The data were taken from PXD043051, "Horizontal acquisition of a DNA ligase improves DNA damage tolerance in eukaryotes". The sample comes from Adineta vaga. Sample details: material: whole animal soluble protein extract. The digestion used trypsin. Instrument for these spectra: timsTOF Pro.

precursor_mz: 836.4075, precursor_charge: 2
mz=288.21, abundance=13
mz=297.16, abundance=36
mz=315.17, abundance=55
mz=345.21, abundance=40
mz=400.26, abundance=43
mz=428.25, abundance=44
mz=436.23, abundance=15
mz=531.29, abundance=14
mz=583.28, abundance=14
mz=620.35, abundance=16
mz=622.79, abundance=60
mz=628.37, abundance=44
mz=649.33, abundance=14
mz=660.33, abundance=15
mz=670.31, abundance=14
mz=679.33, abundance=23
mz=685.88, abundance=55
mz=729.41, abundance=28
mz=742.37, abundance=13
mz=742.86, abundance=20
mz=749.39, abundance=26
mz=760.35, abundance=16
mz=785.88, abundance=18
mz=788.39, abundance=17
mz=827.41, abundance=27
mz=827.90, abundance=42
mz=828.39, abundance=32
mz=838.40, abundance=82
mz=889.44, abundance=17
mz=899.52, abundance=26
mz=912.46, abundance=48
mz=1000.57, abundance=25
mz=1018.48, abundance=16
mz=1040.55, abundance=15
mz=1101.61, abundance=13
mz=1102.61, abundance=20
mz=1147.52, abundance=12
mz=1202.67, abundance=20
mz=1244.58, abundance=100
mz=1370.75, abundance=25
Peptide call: VTNLPEETQEQDLR
Certainty: 99%
Modified residues: none
Monoisotopic mass: 1670.8111 Da
Mass error: -6.4 ppm
Bond coverage: 9 of 13
Residues the ladder does not order: V1-N3, Q11-D12, L13-R14
Fragment annotation: 1244.58 y10, 622.79 y10++, 315.17 b3, 428.25 b4, 400.26 a4, 827.90 precursor-NH3++, 297.16 b3-H2O, 827.41 precursor-H2O++, 679.33 y11++, 788.39 y6, 889.44 y7, 1018.48 y8, 660.33 y5, 531.29 y4, 288.21 y2, 1147.52 y9